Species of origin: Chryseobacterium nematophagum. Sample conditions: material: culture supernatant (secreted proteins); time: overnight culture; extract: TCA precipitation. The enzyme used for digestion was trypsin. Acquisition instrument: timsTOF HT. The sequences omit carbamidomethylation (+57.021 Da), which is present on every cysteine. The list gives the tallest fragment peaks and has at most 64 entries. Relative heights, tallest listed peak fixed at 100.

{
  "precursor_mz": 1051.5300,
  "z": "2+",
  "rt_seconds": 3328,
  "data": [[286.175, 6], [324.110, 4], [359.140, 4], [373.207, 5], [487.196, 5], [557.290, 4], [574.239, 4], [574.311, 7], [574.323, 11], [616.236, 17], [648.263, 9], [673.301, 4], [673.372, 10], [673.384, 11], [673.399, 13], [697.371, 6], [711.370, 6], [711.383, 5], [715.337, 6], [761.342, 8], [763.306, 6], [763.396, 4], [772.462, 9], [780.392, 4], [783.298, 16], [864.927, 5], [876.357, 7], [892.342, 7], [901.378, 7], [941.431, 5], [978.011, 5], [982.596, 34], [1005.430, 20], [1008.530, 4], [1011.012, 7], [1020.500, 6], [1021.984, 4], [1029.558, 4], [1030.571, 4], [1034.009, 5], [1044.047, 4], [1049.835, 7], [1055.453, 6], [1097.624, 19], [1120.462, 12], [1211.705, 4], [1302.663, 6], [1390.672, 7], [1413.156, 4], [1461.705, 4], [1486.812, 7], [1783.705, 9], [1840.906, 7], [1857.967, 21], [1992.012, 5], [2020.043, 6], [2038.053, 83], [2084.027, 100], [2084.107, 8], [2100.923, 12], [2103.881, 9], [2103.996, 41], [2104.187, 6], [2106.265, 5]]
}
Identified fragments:
ion	m/z
y5	574.323
y6 +V	673.384
y7 +V	772.462
y9 +PI	982.596
y10 +D	1097.624
y13 +FEI	1486.812
y16 +NQE	1857.967
y17^2 +P	978.011
b3 +M(+15.99)PN	359.140
b4 +Q	487.196
b5 +E	616.236
b6 +F	763.306
b7 +E	892.342
b8 +I	1005.430
b9 +D	1120.462
b16	1840.906
y5-17	557.290
b8-64	941.431
Plausible peptides:
  M(+15.99)PNQEFEIDPIVVQALDK: 0.99
Modified residues: oxidation on M1; Molecular formula: C93H148N22O31S; Error: +2.5 ppm; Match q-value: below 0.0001; Species: Chryseobacterium nematophagum; Precursor neutral mass: 2101.045 Da